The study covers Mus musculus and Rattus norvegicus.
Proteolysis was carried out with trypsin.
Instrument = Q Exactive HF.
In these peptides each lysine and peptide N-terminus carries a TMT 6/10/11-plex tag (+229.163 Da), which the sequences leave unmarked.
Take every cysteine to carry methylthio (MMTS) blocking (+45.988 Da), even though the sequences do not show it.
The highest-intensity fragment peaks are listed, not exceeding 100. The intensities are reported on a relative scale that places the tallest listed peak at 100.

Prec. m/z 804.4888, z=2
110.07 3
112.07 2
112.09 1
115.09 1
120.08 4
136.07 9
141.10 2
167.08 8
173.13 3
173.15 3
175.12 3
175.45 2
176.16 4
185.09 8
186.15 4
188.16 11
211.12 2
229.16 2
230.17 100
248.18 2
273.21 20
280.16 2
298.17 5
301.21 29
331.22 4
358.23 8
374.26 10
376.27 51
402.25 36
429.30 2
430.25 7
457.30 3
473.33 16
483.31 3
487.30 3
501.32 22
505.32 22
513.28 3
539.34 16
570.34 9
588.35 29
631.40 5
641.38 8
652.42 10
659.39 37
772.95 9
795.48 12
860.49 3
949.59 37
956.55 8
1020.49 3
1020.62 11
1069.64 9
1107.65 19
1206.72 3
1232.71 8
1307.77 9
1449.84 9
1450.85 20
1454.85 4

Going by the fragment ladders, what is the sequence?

The precursor ion at m/z 804.4888 carries charge 2+, so its neutral mass is 1606.963 Da.

The y ladder begins at 19.018 (water plus a proton) and is read from the C-terminus:
y1 376.27: +357.25 = K(+229.16)
y2 539.34: +163.07 = Y
y3 652.42: +113.08 = L/I
y(n) 949.59: +297.17 = an unresolved gap
y(n) 1020.62: +71.03 = A
y(n) 1107.65: +87.03 = S
y(n) 1206.72: +99.07 = V
y(n) 1307.77: +101.05 = T
Interval from the last y ion to the full peptide (MH+): 300.20 = A with the terminal +229.16

The b series is read from the N-terminus and starts from a proton (1.007):
b1 301.21: +300.20 = A with the terminal +229.16
b2 402.25: +101.04 = T
b3 501.32: +99.07 = V
b4 588.35: +87.03 = S
b5 659.39: +71.04 = A
b(n) 956.55: +297.16 = an unresolved gap
b(n) 1069.64: +113.09 = L/I
b(n) 1232.71: +163.07 = Y
Step from the last b ion to MH+ less water: 357.25 = K(+229.16)

Putting the steps together: ATVSA[gap 297.16]LYK. This is not a full sequence. Read L as L or I.

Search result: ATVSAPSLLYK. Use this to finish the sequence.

PSL accounts for the 297.16 gap (calc. 297.169).
Total: 1606.970 Da calculated, 1606.963 Da from the precursor.

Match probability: 0.99
Assignments: tag ion = 230.17 | y1 = 376.27 | y6 = 949.59 | b5 = 659.39 | b2 = 402.25 | b1 = 301.21 | b4 = 588.35 | b3 = 501.32 | a1 = 273.21 | y8 = 1107.65 | y2 = 539.34 | a3 = 473.33 | precursor-H2O++ = 795.48 | y7 = 1020.62 | y3 = 652.42 | a2 = 374.26 | imm. Y = 136.07 | b4-H2O = 570.34 | y10 = 1307.77 | b9 = 1069.64 | b10 = 1232.71 | b8 = 956.55 | internal PS = 185.09 | b5-H2O = 641.38 | internal PS-H2O = 167.08 | internal PSL = 298.17 | a5 = 631.40 | y9 = 1206.72 | b3-H2O = 483.31 | internal PSL-H2O = 280.16